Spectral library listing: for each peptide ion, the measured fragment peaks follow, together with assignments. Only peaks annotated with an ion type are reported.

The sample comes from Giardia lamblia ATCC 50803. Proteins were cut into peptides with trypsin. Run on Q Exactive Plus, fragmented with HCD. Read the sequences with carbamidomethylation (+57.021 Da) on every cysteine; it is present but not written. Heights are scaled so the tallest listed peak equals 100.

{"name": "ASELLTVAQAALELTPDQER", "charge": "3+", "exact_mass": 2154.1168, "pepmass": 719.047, "mz_values": [157.134, 159.076, 173.128, 175.119, 185.129, 187.144, 197.128, 200.103, 201.124, 215.139, 217.082, 243.134, 270.108, 271.140, 288.119, 314.170, 322.653, 330.165, 342.177, 373.176, 383.192, 385.206, 401.203, 432.220, 486.291, 514.288, 547.248, 597.323, 615.332, 627.279, 644.300, 696.396, 745.347, 767.423, 858.432, 966.517, 969.458, 984.530, 987.472, 1037.554, 1055.577, 1100.557, 1171.595, 1242.620, 1441.723], "intensity_values": [2, 7, 5, 12, 6, 3, 3, 7, 7, 15, 2, 13, 24, 7, 17, 3, 17, 9, 5, 6, 5, 2, 17, 22, 5, 8, 7, 8, 3, 3, 100, 11, 56, 5, 39, 3, 9, 8, 34, 3, 5, 20, 11, 9, 2], "ion": ["int. AL-CO", "b_2", "int. TV-CO", "y_1", "int. AL", "int. LT-CO", "int. LT-H2O", "int. AQ", "int. TV", "int. LT", "int. SE", "int. EL", "b_3-H2O", "int. AQA", "b_3", "int. ALE", "y_5(2+)", "int. SEL", "int. AQAA", "y_6(2+)", "b_4-H2O", "int. AALE", "b_4", "y_3", "a_5", "b_5", "y_4", "b_6-H2O", "b_6", "y_5-NH3", "y_5", "b_7-H2O", "y_6", "b_8-H2O", "y_7", "b_10-H2O", "y_8-H2O", "b_10", "y_8", "b_11-H2O", "b_11", "y_9", "y_10", "y_11", "y_13"]}
Posterior probability: 99%

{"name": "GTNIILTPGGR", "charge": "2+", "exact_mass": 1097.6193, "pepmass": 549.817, "mz_values": [86.097, 87.056, 131.081, 141.066, 158.092, 159.076, 175.119, 255.108, 273.119, 487.262, 600.346], "intensity_values": [100, 28, 11, 6, 8, 12, 37, 10, 15, 14, 27], "ion": ["Imm-L/I", "Imm-N", "a_2", "b_2-H2O", "y_1-NH3", "b_2", "y_1", "b_3-H2O", "b_3", "y_5", "y_6"]}
Posterior probability: 99%

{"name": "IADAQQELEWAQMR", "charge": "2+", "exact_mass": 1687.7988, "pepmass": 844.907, "mz_values": [157.134, 159.076, 175.119, 185.128, 187.071, 200.103, 215.139, 240.097, 243.133, 257.124, 258.108, 300.155, 306.159, 315.130, 343.197, 368.157, 371.193, 386.166, 434.218, 482.220, 499.250, 505.255, 650.808, 651.310, 691.334, 756.351, 820.377, 933.461, 1044.489, 1062.503, 1172.556, 1173.545, 1190.562, 1301.597, 1318.623, 1389.667, 1504.688], "intensity_values": [32, 17, 38, 41, 36, 25, 12, 13, 9, 17, 23, 83, 38, 26, 17, 10, 34, 24, 46, 15, 21, 70, 12, 16, 93, 13, 90, 83, 14, 96, 11, 35, 100, 24, 38, 18, 25], "ion": ["a_2", "int. AD-CO", "y_1", "b_2", "int. AD", "int. AQ", "int. EL-CO", "int. QE-H2O", "int. EL", "int. QQ", "int. QE", "b_3", "y_2", "int. DAQ", "a_4", "int. QQE-H2O", "b_4", "int. QQE", "y_3", "b_5-NH3", "b_5", "y_4", "y_10-H2O(2+)", "y_10-H2O(2+)+i", "y_5", "b_7", "y_6", "y_7", "y_8-H2O", "y_8", "y_9-H2O", "y_9-NH3", "y_9", "y_10-NH3", "y_10", "y_11", "y_12"]}
Posterior probability: 99%

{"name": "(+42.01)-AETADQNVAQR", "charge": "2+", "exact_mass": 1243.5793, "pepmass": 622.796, "mz_values": [87.056, 101.071, 102.055, 114.055, 145.097, 173.092, 175.119, 187.072, 243.097, 244.093, 303.177, 316.148, 326.135, 344.145, 374.214, 397.172, 473.284, 587.326, 698.360, 715.385, 830.411, 901.449, 985.461, 1002.496], "intensity_values": [9, 35, 61, 44, 13, 19, 58, 11, 48, 15, 29, 10, 76, 26, 74, 39, 20, 45, 17, 39, 100, 54, 12, 23], "ion": ["Imm-N", "Imm-Q", "Imm-E", "b_1", "int. TA-CO", "int. TA", "y_1", "int. AD", "b_2", "int. DQ", "y_2", "a_3", "b_3-H2O", "b_3", "y_3", "b_4-H2O", "y_4", "y_5", "y_6-NH3", "y_6", "y_7", "y_8", "y_9-NH3", "y_9"]}
Posterior probability: 99%

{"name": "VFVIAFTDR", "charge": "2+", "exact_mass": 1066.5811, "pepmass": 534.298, "mz_values": [74.061, 86.097, 120.081, 157.133, 175.119, 185.129, 185.165, 213.159, 219.149, 247.144, 273.118, 284.196, 290.146, 346.212, 360.226, 374.166, 391.193, 431.264, 521.236, 538.262, 609.298, 722.383, 821.451, 968.518], "intensity_values": [2, 55, 53, 2, 24, 4, 16, 6, 88, 100, 1, 3, 2, 21, 3, 4, 5, 3, 1, 22, 55, 63, 56, 8], "ion": ["Imm-T", "Imm-L/I", "Imm-F", "int. IA-CO", "y_1", "int. IA", "int. VI-CO", "int. VI", "a_2", "b_2", "y_2-NH3", "int. VIA", "y_2", "b_3", "int. FVI", "y_3-NH3", "y_3", "int. FVIA", "y_4-NH3", "y_4", "y_5", "y_6", "y_7", "y_8"]}
Posterior probability: 99%